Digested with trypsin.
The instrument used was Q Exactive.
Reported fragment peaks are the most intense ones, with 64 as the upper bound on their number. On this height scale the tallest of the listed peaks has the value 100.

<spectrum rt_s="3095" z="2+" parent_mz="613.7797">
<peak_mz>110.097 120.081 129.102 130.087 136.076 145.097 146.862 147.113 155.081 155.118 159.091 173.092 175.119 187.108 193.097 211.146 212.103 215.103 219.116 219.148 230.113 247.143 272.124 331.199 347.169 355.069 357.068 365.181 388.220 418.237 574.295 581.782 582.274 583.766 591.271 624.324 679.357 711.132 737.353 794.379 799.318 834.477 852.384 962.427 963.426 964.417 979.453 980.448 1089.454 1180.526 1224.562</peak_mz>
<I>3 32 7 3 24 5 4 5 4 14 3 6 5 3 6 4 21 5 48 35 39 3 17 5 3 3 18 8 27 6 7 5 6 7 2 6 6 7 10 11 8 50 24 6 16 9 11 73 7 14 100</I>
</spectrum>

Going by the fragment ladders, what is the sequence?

The precursor m/z of 613.7797 at charge 2+ translates to a neutral mass of 1225.545 Da.

y series read C-terminus first; origin at water plus a proton (19.018):
y1 147.113: +128.095 = K
y3 331.199: +184.086 = possibly P + S (order not shown)
y4 388.220: +57.021 = G
y5 574.295: +186.075 = W
y6 737.353: +163.058 = Y
y7 852.384: +115.031 = D
y8 980.448: +128.064 = Q
Subtract the last y ion from the whole peptide (MH+): 246.10 = possibly M(+15.99) + V (order not shown)

Together the steps give (246.10 Da)QDYWG(184.086 Da)K, with each open stretch written as its mass.

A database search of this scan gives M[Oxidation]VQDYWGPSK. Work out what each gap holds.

The gap of 246.10 is M[Oxidation]V, calculated 246.104.
The gap of 184.086 is PS, calculated 184.085.
Its calculated mass is 1225.544 Da, and the precursor gives 1225.545.

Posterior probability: 99%
Labelled peaks:
129.102,y1-H2O
130.087,y1-NH3
136.076,imm. Y
147.113,y1
159.091,imm. W
219.116,a2
331.199,y3
347.169,a3
388.220,y4
574.295,y5
581.782,p-CH4SO++
737.353,y6
852.384,y7
962.427,y8-H2O
963.426,y8-NH3
980.448,y8